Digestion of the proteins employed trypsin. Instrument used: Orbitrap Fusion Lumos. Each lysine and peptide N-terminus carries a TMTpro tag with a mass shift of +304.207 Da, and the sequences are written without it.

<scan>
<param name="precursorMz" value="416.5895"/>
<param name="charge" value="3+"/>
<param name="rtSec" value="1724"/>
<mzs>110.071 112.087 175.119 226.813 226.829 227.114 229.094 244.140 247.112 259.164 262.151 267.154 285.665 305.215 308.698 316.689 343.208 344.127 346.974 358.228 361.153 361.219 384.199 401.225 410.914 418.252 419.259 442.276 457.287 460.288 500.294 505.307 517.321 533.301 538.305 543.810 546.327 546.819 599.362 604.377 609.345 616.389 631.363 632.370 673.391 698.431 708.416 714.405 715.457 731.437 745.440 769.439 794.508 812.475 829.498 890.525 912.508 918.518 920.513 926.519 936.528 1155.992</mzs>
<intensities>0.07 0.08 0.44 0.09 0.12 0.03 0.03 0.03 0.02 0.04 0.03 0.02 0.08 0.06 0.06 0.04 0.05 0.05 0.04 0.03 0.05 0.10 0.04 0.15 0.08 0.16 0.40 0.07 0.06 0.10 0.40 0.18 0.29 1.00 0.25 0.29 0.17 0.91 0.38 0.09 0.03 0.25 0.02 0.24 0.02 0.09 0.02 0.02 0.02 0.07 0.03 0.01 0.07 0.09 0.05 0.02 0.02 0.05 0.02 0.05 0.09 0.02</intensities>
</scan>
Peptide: NNVVVSRR
Match probability: 99%
Elemental formula: C46[13C]7H95N17[15N]2O15 | Bond coverage: 6 of 7 | Residues whose order the peaks leave open: S6-R7
Assignments: R-NH3 immonium at 112.087 | y(1) at 175.119 | int SR at 244.140 | y(4)++ at 259.164 | cleaved tag at 305.215 | y(5)++ at 308.698 | int VSR at 343.208 | y(6)++ at 358.228 | y(3)-NH3 at 401.225 | precursor-NH3+++ at 410.914 | y(3) at 418.252 | b(1) at 419.259 | int VVSR at 442.276 | y(4)-NH3 at 500.294 | a(2) at 505.307 | y(4) at 517.321 | b(2) at 533.301 | y(5)-NH3 at 599.362 | a(3) at 604.377 | y(5) at 616.389 | b(3) at 632.370 | y(6)-NH3 at 698.431 | b(4)-NH3 at 714.405 | y(6) at 715.457 | b(4) at 731.437 | y(7)-NH3 at 812.475 | y(7) at 829.498